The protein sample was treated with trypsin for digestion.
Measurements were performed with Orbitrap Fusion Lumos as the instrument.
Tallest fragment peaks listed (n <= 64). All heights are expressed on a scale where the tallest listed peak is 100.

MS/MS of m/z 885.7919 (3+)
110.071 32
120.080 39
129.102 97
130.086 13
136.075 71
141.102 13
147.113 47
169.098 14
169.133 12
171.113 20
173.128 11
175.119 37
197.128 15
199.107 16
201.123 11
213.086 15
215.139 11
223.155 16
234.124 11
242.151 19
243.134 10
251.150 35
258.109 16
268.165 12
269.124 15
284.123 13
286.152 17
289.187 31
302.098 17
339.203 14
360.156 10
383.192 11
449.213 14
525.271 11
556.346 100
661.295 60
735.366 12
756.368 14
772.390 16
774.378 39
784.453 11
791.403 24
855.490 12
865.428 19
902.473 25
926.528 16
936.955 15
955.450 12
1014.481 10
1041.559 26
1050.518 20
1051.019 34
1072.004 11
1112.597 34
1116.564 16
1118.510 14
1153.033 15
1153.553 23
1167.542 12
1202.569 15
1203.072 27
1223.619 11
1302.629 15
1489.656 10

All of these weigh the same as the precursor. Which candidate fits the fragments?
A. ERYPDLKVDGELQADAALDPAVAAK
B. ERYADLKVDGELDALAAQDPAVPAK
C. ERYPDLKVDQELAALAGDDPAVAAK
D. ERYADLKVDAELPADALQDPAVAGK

Chosen: A (ERYPDLKVDGELQADAALDPAVAAK). The b and y ions that match come to 18 for A, 3 for B, 10 for C and 3 for D.

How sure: 0.99
Marked peaks:
  147.11 y(1)
  289.19 y(3)
  556.35 y(6)
  784.45 y(8)
  855.49 y(9)
  926.53 y(10)
  1041.56 y(11)
  1112.60 y(12)
  286.15 b(2)
  449.21 b(3)
  661.30 b(5)
  774.38 b(6)
  902.47 b(7)
  1116.56 b(9)
  1302.63 b(11)
  772.39 b(13)^2
  865.43 b(15)^2
  1050.52 b(19)^2
  129.10 y(1)-H2O
  130.09 y(1)-NH3
  201.12 y(2)-NH3
  1223.62 y(13)-NH3
  269.12 b(2)-NH3
  756.37 b(6)-H2O
  141.10 internal PA-CO
  169.10 internal PA
  171.11 internal AV
  213.09 internal PD
  215.14 internal EL-CO
  242.15 internal LQ
  243.13 internal EL
  258.11 internal ADA
  268.17 internal PAV
  284.12 internal DPA
  302.10 internal DGE
  339.20 internal PAVA
  383.19 internal DPAV
  136.08 imm Y
  1051.02 b(19)^2 isotope